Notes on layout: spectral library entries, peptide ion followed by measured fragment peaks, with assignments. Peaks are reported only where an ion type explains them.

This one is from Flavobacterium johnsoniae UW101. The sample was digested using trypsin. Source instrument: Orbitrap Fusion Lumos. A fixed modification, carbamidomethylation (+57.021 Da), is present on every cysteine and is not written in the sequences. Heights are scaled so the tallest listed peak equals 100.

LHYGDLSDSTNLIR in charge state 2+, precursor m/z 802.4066
136.0751	3	imm(Y)
175.1187	11	y1
223.1547	16	a2
251.1496	100	b2
273.1342	7	internal HY-CO
301.1282	10	internal HY
414.2130	20	b3
703.4081	29	y6
745.8663	15	y13++
905.4657	17	y8
1018.5525	22	y9
1133.5791	13	y10
1190.5989	46	y11
1353.6599	86	y12
Est. probability: 0.99

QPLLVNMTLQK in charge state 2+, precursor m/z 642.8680
129.1016	58	y1-H2O
130.0858	28	y1-NH3
147.1121	48	y1
208.1072	36	b2-H2O
257.1602	30	y2-H2O
258.1439	45	y2-NH3
275.1704	49	y2
388.2529	41	y3
435.2590	35	b4-NH3
489.3016	38	y4
620.3416	26	y5
633.8619	73	parent-H2O++
634.3669	85	parent-H2O++ M+1
734.3865	100	y6
833.4526	100	y7
879.4752	41	b8-H2O
946.5358	32	y8
992.5603	38	b9-H2O
1059.6194	24	y9
1060.6184	26	y9 M+1
1120.6173	41	b10-H2O
Est. probability: 0.99

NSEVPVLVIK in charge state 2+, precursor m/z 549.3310
129.1017	5	y1-H2O
147.1121	11	y1
169.1328	33	internal VP-CO
174.0865	17	a2
184.0710	4	b2-H2O
185.0550	5	b2-NH3
197.1277	23	internal VP
202.0814	50	b2
217.0811	12	internal SE
260.1957	7	y2
310.2116	28	internal PVL
313.1132	15	b3-H2O
314.0974	10	b3-NH3
331.1238	40	b3
334.7375	7	y6++
359.2641	10	y3
409.2799	38	internal VPVL
472.3474	12	y4
522.3634	9	internal PVLVI
668.4683	100	y6
767.5361	28	y7
896.5781	18	y8
Est. probability: 0.99